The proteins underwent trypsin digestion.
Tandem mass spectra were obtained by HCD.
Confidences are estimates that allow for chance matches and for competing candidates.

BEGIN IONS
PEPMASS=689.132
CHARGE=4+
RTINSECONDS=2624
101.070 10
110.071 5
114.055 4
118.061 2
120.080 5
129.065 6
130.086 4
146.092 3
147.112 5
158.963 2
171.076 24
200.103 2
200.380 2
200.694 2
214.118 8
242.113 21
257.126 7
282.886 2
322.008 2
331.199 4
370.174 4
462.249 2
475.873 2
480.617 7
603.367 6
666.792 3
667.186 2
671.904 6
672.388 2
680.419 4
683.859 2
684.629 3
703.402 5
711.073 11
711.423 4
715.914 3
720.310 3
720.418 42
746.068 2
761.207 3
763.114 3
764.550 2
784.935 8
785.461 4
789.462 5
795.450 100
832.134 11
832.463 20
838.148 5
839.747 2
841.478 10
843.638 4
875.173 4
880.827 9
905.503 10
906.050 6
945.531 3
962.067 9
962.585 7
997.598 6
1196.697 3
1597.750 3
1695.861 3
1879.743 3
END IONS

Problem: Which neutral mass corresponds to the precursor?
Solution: Neutral mass: 2752.499 Da; formula: (m/z − 1.00728) × 4.

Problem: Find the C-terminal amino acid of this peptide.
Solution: K = lysine.

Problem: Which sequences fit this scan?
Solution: [Acetyl]-AGAQPGVHALQLEPPTVVETLRRGSK (confident)

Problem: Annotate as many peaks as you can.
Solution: 101.070 -> Q immonium, 110.071 -> H immonium, 114.055 -> b1, 129.065 -> internal GA, 130.086 -> y1-NH3, 147.112 -> y1, 171.076 -> b2, 200.103 -> internal AQ, 214.118 -> a3, 242.113 -> b3, 257.126 -> internal GAQ, 370.174 -> b4, 462.249 -> internal PGVHA, 480.617 -> y13+++, 603.367 -> y5, 671.904 -> y12++, 684.629 -> p-H2O++++, 711.073 -> y19+++, 711.423 -> y13-H2O++, 720.418 -> y13++, 763.114 -> y21+++, 784.935 -> y14++, 795.450 -> y22+++, 832.463 -> y15-H2O++, 838.148 -> y23+++, 841.478 -> y15++, 880.827 -> y25+++, 905.503 -> y16++, 962.067 -> y17++

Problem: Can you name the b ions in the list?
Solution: b1, b2, b3 and b4.